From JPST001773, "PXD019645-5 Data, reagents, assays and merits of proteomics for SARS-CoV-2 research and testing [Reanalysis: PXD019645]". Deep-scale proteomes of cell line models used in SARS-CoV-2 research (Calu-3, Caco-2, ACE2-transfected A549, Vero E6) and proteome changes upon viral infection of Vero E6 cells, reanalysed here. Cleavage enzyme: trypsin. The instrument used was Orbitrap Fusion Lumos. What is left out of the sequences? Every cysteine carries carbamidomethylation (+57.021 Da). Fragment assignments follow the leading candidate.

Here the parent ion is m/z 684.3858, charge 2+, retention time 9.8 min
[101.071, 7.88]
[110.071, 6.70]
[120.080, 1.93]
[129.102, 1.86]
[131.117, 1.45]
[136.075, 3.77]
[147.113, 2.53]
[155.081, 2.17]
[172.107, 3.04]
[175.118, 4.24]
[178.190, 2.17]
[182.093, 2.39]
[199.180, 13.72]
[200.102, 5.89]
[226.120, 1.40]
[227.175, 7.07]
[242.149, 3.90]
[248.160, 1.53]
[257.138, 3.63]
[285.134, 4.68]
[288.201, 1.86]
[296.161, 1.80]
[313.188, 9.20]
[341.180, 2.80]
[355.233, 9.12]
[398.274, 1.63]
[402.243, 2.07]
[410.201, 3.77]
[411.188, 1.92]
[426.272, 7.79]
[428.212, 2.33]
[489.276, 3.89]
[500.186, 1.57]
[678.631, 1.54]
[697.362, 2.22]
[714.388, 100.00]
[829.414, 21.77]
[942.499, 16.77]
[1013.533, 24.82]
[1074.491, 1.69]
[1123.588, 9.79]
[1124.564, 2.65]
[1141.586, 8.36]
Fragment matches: y1 at 175.118, y2 at 288.201, y3 at 402.243, y4 at 489.276, y6 at 714.388, y7 at 829.414, y8 at 942.499, y9 at 1013.533, y10 at 1141.586, b2 at 227.175, b3 at 355.233, b4 at 426.272, y6-NH3 at 697.362, y10-H2O at 1123.588, y10-NH3 at 1124.564, a2 at 199.180, a4 at 398.274, internal-QA-CO at 172.107, internal-QA at 200.102, internal-PQ at 226.120, internal-LQ at 242.149, internal-LQA at 313.188, internal-QAID at 428.212, imm(Q) at 101.071
Best match: LLQAIDPQSNIR
Confidence: 99%
Other possibilities: none close
Modifications: none
Elemental formula: C59H102N18O19
Monoisotopic mass: 1366.7569 Da
Bonds covered: 9 of 11
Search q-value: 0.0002
Neutral mass: 1366.757 Da
Stretches of unproven order: P7-Q8